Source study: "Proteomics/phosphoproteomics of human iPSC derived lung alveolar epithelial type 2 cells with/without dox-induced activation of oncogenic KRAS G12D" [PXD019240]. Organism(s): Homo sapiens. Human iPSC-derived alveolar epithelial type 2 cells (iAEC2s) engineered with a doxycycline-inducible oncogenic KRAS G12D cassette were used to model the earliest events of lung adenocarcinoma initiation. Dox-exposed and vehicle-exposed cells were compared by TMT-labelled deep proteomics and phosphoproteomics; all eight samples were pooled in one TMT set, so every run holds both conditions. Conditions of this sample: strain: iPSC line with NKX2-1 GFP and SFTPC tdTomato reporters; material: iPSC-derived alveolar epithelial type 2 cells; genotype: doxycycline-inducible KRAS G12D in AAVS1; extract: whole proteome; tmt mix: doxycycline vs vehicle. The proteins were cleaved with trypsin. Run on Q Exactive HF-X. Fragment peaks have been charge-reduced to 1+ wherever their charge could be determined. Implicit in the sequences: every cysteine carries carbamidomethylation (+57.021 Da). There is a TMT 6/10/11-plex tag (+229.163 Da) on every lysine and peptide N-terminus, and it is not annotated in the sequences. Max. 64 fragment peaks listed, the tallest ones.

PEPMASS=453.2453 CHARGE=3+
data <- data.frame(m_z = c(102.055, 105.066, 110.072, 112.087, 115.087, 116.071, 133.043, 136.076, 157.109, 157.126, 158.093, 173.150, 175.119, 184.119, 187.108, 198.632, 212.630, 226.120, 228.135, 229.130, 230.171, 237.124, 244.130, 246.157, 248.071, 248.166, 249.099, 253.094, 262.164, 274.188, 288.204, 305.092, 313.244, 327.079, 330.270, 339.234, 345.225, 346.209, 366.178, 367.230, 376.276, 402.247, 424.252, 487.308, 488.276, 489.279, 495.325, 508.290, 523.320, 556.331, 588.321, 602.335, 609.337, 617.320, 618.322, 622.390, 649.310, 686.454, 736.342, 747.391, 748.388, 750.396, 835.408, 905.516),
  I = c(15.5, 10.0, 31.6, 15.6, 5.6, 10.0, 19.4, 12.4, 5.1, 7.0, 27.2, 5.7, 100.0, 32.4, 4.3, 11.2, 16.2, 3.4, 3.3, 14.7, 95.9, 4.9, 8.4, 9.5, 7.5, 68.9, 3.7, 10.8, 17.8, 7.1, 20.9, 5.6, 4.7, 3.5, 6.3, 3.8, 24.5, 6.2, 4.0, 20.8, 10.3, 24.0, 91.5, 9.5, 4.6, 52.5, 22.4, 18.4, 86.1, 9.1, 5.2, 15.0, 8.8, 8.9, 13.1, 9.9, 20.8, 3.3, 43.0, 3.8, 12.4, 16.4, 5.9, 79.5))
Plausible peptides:
1. HGVVSCSGVAR, very strong, 99%
Molecular formula: C53[13C]4H97N18[15N]O17S
Theoretical neutral mass: 1356.7135 Da
Mass error: +0.4 ppm
Matched intensity: 66%
Bond coverage: 10 of 10
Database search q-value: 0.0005
Residues the ladder does not order: none
What each peak is: 110.072 (Imm-H) | 112.087 (Imm-R-NH3) | 133.043 (Imm-C(cam)) | 157.109 (y1-H2O) | 158.093 (y1-NH3) | 175.119 (y1) | 184.119 (b1(2+)) | 187.108 (int. VS) | 212.630 (b2(2+)) | 226.120 (int. SGV-H2O) | 228.135 (int. GVA) | 229.130 (y2-NH3) | 230.171 (cleaved tag) | 244.130 (int. SGV) | 246.157 (y2) | 248.071 (int. SC) | 262.164 (b3(2+)) | 305.092 (int. CSG) | 339.234 (a1) | 345.225 (y3) | 346.209 (b5-H2O(2+)) | 367.230 (b1) | 402.247 (y4) | 424.252 (b2) | 489.279 (y5) | 495.325 (a3) | 523.320 (b3) | 622.390 (b4) | 649.310 (y6) | 736.342 (y7) | 835.408 (y8)